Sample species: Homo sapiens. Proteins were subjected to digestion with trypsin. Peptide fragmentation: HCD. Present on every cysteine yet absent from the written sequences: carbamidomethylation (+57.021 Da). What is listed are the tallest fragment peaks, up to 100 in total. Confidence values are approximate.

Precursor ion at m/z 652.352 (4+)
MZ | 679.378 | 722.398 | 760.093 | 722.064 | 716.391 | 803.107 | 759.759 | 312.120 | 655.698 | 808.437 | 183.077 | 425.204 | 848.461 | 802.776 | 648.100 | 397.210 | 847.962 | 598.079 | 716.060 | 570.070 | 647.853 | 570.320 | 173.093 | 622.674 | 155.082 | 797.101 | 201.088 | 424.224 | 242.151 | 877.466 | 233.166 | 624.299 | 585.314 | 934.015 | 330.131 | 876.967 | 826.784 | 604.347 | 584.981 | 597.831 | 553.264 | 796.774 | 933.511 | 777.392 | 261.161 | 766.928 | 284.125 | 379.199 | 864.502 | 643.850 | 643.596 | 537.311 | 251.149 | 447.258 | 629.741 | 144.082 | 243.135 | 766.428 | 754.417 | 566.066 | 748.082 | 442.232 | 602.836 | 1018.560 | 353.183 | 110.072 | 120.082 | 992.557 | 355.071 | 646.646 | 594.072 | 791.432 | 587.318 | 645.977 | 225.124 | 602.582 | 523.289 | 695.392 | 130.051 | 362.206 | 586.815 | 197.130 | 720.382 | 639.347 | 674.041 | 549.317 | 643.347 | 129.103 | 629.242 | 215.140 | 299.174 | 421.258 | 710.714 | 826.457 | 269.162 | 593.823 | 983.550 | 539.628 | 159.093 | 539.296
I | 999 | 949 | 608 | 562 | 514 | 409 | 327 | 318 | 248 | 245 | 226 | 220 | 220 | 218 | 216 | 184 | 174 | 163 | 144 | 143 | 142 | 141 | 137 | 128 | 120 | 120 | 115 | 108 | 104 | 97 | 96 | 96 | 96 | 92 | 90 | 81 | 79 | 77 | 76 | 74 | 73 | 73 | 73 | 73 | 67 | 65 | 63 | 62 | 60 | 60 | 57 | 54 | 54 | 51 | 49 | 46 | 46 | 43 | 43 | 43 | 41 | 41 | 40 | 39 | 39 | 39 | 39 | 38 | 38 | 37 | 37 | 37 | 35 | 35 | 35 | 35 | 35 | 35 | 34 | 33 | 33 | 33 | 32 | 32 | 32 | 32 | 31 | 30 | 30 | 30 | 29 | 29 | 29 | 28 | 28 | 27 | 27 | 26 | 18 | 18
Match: EAELQAVLHPEFHIQFLGGKSQK, probability 0.99
Modified residues: none
Calculated mass: 2605.3653 Da
Bonds covered: 14 of 22
Source protein: FAST kinase domain-containing protein 4 (TBRG4, Q969Z0)
Taxon: Homo sapiens
Precursor neutral mass: 2605.379 Da
Order taken from the database: P10-E11, F12-I14, F16-L17, G18-K20, S21-K23
Assignments:
mz,ion
362.206,y3 +SQK
604.347,y6 +GGK
864.502,y8 +FL
992.557,y9 +Q
695.392,y12^2 +FHI
808.437,y14^2 +PE
539.296,y14^3
876.967,y15^2 +H
584.981,y15^3
933.511,y16^2 +L
622.674,y16^3
655.698,y17^3 +V
1018.560,y18^2 +A
679.378,y18^3
722.064,y19^3 +Q
759.759,y20^3 +L
570.070,y20^4
802.776,y21^3 +E
826.457,y22^3 +A
201.088,b2 +EA
330.131,b3 +E
129.103,y1-18
587.318,y6-17
183.077,b2-18
312.120,b3-18
425.204,b4-18
553.264,b5-18
624.299,b6-18
173.093,a2
647.853,parent-18^4
648.100,parent-17^4
215.140,internal-EL-28
225.124,internal-EL-18
233.166,internal-FL-28
242.151,internal-LQ
243.135,internal-EL
251.149,internal-LH
261.161,internal-FL
299.174,internal-QAV
421.258,internal-AVLH
442.232,internal-AELQ
110.072,H immonium
120.082,F immonium
539.628,y14^3 iso1
570.320,y20^4 iso1
585.314,y15^3 iso1
722.398,y19^3 iso1
760.093,y20^3 iso1
803.107,y21^3 iso1
826.784,y22^3 iso1
877.466,y15^2 iso1
934.015,y16^2 iso1